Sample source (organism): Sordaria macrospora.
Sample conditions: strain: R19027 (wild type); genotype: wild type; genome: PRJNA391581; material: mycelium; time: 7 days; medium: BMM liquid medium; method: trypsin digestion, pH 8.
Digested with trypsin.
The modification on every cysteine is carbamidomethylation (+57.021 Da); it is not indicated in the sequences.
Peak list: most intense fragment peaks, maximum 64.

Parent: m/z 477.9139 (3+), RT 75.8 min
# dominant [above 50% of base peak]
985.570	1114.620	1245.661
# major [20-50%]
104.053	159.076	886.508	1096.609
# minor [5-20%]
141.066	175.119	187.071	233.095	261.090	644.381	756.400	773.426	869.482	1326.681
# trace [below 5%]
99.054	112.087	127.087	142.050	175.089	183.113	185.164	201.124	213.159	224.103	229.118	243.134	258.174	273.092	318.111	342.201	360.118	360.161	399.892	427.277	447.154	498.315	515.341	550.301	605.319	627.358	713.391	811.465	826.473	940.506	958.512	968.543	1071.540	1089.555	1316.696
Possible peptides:
#1 DAMEVIEEALRR (prob. 99%)
Calculated mass: 1430.7188 Da | Precursor error: +0.8 ppm | Intensity explained: 91% | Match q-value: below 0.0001 | Protein's organism: Sordaria macrospora | Neutral mass: 1430.720 Da | Residues whose order the peaks leave open: A9-R11
Labelled peaks: 175.119 (y1+); 515.341 (y4+); 258.174 (y4++); 644.381 (y5+); 773.426 (y6+); 886.508 (y7+); 985.570 (y8+); 1114.620 (y9+); 1245.661 (y10+); 1316.696 (y11+); 187.071 (b2+); 318.111 (b3+); 447.154 (b4+); 427.277 (y3-NH3+); 498.315 (y4-NH3+); 627.358 (y5-NH3+); 756.400 (y6-NH3+); 869.482 (y7-NH3+); 968.543 (y8-NH3+); 1096.609 (y9-H2O+); 159.076 (a2+); 185.164 (internal VI-CO); 201.124 (internal EV-CO); 213.159 (internal VI); 229.118 (internal EV); 233.095 (internal ME-CO); 243.134 (internal IE); 261.090 (internal ME); 342.201 (internal EVI); 360.161 (internal MEV); 104.053 (immonium M); 112.087 (immonium R-NH3)